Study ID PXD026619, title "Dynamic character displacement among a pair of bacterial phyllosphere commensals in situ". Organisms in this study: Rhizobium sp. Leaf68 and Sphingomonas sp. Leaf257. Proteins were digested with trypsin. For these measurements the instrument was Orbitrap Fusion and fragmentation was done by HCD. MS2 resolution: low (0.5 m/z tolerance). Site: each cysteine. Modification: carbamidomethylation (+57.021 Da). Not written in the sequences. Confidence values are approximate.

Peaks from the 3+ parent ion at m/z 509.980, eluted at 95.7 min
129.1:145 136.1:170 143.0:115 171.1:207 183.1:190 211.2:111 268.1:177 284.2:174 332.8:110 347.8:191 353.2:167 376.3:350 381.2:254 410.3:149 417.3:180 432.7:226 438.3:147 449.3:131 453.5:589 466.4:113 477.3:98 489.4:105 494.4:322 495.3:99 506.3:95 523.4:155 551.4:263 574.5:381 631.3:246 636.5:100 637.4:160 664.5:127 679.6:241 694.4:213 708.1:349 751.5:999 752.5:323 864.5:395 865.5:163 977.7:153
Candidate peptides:
#1 LGPLGLLLGGGYAAKK [99%]
Bonds covered: 11 of 15
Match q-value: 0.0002
Precursor neutral mass: 1526.918 Da
Interpreted peaks:
129.1 y1-H2O
136.1 Imm-Y
143.0 a2
171.1 b2
268.1 b3
332.8 b7(2+)
347.8 y7(2+)
353.2 a4
376.3 y8(2+)
381.2 b4
410.3 a5
417.3 y4
432.7 y9(2+)
438.3 b5
453.5 y14(3+)
489.4 y10(2+)
523.4 a6
551.4 b6
574.5 y12(2+)
631.3 y13(2+)
636.5 a7
637.4 y6
664.5 b7
679.6 y14(2+)
694.4 y7
708.1 y15(2+)
751.5 y8
752.5 y8 M+1
864.5 y9
865.5 y9 M+1
977.7 y10